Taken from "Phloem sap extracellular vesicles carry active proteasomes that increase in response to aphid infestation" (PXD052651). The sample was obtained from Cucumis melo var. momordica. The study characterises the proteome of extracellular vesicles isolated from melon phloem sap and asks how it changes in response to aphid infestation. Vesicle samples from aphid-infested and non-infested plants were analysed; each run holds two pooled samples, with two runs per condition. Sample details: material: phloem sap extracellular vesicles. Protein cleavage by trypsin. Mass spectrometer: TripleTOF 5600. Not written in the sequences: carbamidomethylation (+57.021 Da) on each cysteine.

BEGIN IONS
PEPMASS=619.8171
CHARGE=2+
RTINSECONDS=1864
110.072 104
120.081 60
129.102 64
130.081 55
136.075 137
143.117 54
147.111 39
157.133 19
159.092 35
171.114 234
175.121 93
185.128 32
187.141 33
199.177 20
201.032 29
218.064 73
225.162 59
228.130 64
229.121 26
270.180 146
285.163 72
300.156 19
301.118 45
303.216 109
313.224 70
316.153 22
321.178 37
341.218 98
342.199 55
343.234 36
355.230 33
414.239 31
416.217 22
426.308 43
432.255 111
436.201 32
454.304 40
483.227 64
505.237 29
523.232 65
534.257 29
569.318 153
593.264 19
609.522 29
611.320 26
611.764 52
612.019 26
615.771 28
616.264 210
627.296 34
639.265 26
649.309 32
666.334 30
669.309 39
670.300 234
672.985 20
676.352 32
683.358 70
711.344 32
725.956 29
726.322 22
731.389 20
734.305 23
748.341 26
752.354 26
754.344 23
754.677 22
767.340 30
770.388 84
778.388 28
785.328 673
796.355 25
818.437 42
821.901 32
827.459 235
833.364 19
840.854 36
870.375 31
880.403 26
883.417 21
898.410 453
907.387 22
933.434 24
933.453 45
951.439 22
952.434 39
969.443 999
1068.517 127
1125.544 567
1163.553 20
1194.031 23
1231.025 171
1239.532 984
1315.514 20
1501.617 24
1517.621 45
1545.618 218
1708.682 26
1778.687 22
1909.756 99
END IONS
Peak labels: 147.111 -> y1; 321.178 -> y3; 436.201 -> y4; 523.232 -> y5; 670.300 -> y6; 785.328 -> y7; 898.410 -> y8; 969.443 -> y9; 1068.517 -> y10; 1125.544 -> y11; 171.114 -> b2; 270.180 -> b3; 341.218 -> b4; 454.304 -> b5; 569.318 -> b6; 129.102 -> y1-H2O; 880.403 -> y8-H2O; 951.439 -> y9-H2O; 952.434 -> y9-NH3; 143.117 -> a2; 313.224 -> a4; 426.308 -> a5; 157.133 -> internal AL-CO; 185.128 -> internal AL; 300.156 -> internal ALD; 120.081 -> imm F
Interpretation: IGVALDFSDSSK - confident, 99%
Elemental formula: C54H87N13O20
Calculated mass: 1237.6190 Da
Error: +0.5 ppm
Explained intensity: 49%
Protein: Universal stress protein PHOS32-like (E5676_scaffold352G001270, A0A5A7TSD0)
Residues: 7-18
Organism: Cucumis melo
Precursor neutral mass: 1237.620 Da